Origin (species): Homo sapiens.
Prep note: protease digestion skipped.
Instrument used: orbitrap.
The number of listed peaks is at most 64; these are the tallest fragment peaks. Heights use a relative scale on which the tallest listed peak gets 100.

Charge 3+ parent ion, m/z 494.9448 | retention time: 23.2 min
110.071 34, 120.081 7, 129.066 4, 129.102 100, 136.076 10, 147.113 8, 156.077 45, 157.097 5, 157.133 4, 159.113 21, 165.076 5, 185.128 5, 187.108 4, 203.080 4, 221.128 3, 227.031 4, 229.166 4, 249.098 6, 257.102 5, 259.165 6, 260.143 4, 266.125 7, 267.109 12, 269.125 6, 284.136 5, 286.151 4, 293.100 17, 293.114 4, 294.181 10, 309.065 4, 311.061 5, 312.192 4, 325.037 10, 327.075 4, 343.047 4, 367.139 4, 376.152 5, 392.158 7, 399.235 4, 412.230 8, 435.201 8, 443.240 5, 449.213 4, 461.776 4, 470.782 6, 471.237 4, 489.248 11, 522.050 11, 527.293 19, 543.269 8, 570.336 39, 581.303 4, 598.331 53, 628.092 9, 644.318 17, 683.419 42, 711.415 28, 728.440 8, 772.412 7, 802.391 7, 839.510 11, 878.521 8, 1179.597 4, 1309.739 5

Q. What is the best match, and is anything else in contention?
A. {"ERLQALKTMKQH": 0.99}

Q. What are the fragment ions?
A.
mz,ion
110.07,H immonium
156.08,y1
266.13,y2-H2O
267.11,y2-NH3
269.13,b2-NH3
284.14,y2
286.15,b2
399.24,b3
412.23,y3
461.78,b8-H2O 2+
470.78,b8 2+
489.25,internal-TMKQ
527.29,b4
543.27,y4
570.34,a5
581.30,b5-NH3
598.33,b5
644.32,y5
683.42,a6
711.42,b6
772.41,y6
839.51,b7
1309.74,b11-H2O

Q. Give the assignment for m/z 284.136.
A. Identity of m/z 284.136: y2 - the last 2 residues (QH), charge 1+.

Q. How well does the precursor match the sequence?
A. Since the calculated m/z is 494.9452, the error works out to -0.7 ppm.

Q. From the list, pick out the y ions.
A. y1, y2, y3, y4, y5 and y6.